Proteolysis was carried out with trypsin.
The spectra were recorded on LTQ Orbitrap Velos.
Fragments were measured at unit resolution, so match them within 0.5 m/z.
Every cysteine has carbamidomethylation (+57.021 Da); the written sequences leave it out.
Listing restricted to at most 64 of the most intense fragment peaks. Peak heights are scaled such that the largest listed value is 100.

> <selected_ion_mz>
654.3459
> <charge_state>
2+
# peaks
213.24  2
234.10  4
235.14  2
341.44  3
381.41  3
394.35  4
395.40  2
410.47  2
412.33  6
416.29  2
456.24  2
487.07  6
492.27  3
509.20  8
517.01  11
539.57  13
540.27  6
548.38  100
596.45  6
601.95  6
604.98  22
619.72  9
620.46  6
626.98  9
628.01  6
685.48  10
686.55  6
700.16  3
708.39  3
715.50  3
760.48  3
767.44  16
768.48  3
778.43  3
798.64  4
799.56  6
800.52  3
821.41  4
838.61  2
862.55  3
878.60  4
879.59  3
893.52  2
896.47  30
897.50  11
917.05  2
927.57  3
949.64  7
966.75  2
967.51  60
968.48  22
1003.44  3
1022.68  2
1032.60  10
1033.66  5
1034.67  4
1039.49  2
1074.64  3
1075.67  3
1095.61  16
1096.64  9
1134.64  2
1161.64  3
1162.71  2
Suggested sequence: VLKAEEEQFSK (secure)
Modifications: none
Calculated mass: 1306.6769 Da
Explained intensity: 70%
Bond coverage: 9 of 10
Order taken from the database: none
Explained peaks: b_2 213.24, y_2 234.10, b_3 341.44, y_3 381.41, b_4-H2O 394.35, b_4 412.33, y_4-NH3 492.27, y_4 509.20, y_9-H2O 2+ 539.57, y_9 2+ 548.38, y_10 2+ 604.98, y_5-H2O 620.46, y_6 767.44, y_6 13C 768.48, b_7 799.56, b_7 13C 800.52, y_7 896.47, y_7 13C 897.50, b_8 927.57, y_8 967.51, y_8 13C 968.48, b_9 1074.64, b_9 13C 1075.67, y_9 1095.61, y_9 13C 1096.64, b_10 1161.64, b_10 13C 1162.71